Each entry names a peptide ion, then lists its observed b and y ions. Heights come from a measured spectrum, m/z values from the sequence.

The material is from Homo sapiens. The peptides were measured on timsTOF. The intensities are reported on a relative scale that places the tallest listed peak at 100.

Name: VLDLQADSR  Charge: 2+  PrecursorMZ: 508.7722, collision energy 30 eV
productMz:328.187; rel_int:53; label:b3 | productMz:377.178; rel_int:34; label:y3 | productMz:441.271; rel_int:40; label:b4 | productMz:448.215; rel_int:80; label:y4 | productMz:576.274; rel_int:96; label:y5 | productMz:689.358; rel_int:44; label:y6
productMz:804.385; rel_int:100; label:y7 | productMz:917.469; rel_int:59; label:y8

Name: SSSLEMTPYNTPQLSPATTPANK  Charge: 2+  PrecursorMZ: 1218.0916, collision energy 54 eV
productMz:261.156; rel_int:34; label:y2 | productMz:429.246; rel_int:55; label:y4 | productMz:504.230; rel_int:60; label:b5 | productMz:530.293; rel_int:100; label:y5 | productMz:631.341; rel_int:27; label:y6 | productMz:635.271; rel_int:48; label:b6
productMz:736.318; rel_int:73; label:b7 | productMz:799.431; rel_int:7; label:y8 | productMz:833.371; rel_int:35; label:b8 | productMz:886.463; rel_int:45; label:y9 | productMz:1110.477; rel_int:16; label:b10 | productMz:1211.525; rel_int:36; label:b11
productMz:1224.658; rel_int:31; label:y12 | productMz:1325.706; rel_int:8; label:y13 | productMz:1602.812; rel_int:38; label:y15 | productMz:1699.865; rel_int:29; label:y16

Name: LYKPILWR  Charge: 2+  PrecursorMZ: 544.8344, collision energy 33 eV
productMz:277.155; rel_int:18; label:b2 | productMz:361.198; rel_int:14; label:y2 | productMz:474.282; rel_int:15; label:y3 | productMz:587.366; rel_int:23; label:y4 | productMz:615.386; rel_int:22; label:b5 | productMz:684.419; rel_int:100; label:y5
productMz:728.471; rel_int:19; label:b6 | productMz:812.514; rel_int:19; label:y6 | productMz:975.577; rel_int:35; label:y7